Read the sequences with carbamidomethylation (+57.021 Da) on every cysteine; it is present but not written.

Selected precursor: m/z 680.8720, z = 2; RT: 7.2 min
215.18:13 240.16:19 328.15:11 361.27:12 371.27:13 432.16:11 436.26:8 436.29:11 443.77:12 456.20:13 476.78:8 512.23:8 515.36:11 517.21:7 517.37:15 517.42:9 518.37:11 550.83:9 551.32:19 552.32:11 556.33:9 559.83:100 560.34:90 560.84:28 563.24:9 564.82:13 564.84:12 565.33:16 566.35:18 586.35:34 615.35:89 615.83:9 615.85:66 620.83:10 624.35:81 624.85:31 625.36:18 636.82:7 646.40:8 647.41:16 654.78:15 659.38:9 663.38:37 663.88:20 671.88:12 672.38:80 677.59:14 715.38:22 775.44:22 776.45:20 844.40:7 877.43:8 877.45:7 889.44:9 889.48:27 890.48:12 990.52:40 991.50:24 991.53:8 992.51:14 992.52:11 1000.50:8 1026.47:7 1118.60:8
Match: IEKTNEERKTL [very high]
Modifications: none
Chemical formula: C57H101N17O21
Mass error: -4.7 ppm
Share of listed intensity explained: 41%
Source protein: Clusterin (CLU, P10909)
Measured neutral mass: 1359.729 Da
Peak assignments: a2 or y2-H2O (215.18), y3 (361.27), b3 (371.27), y4 (517.37), y9²⁺ (559.83), b5 (586.35), b10²⁺ or y10-H2O²⁺ (615.35), y10²⁺ (624.35), y5 (646.40), precursor-H2O²⁺ (671.88), b6 (715.38), y6 (775.44), b7 (844.40), y7 (889.48), y7 M+1 (890.48), y8 (990.52), y8 M+1 (991.50), b8 (1000.50), y9 (1118.60)

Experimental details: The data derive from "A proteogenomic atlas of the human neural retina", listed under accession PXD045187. The sample derives from Homo sapiens. Retina homogenised, reduced/alkylated, in-solution digestion with trypsin, chymotrypsin or LysC+AspN; Evosep One C18 (30 samples/day), timsTOF Pro 2, positive mode dda-PASEF. Recorded for this sample: material: neural retina; clinical group: healthy (no visual impairment). Cleaved with chymotrypsin. Acquisition instrument: timsTOF Pro 2. Fragments were measured at unit resolution, so match them within 0.5 m/z.